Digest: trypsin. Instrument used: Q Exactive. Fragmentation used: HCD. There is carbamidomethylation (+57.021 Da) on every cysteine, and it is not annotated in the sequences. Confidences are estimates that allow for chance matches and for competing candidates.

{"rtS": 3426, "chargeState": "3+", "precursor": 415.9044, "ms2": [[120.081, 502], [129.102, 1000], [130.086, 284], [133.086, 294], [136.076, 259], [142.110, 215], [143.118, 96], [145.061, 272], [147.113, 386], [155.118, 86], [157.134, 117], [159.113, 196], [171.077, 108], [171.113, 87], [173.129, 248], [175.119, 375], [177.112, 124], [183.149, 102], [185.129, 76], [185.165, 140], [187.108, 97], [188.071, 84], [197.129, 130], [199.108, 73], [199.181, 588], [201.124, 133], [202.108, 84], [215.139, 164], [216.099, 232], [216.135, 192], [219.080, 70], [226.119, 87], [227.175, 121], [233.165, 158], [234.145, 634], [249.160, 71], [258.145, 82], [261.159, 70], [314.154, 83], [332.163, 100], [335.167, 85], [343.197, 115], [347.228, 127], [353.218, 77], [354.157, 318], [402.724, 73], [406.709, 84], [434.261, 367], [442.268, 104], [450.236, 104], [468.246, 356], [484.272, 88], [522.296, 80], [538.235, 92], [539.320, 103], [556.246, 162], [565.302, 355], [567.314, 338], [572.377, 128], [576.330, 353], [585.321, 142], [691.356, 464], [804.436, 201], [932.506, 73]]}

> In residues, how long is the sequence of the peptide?
11 residues in total.

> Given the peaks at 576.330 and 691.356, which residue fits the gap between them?
Measured gap 115.026 versus residue mass 115.027: a match to aspartate (D).

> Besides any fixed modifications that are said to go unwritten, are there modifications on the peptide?
No modification to report.

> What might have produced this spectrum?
{"LLSGALDCLKR": "99%"}

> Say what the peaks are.
a2 199.18
y5 691.36
y1 175.12
y4 576.33
y6 804.44
b2 227.18
b5 442.27
b4-H2O 353.22
y8 932.51
y6^2 402.72

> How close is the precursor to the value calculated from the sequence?
Using the theoretical m/z of 415.9043, one obtains an error of +0.2 ppm.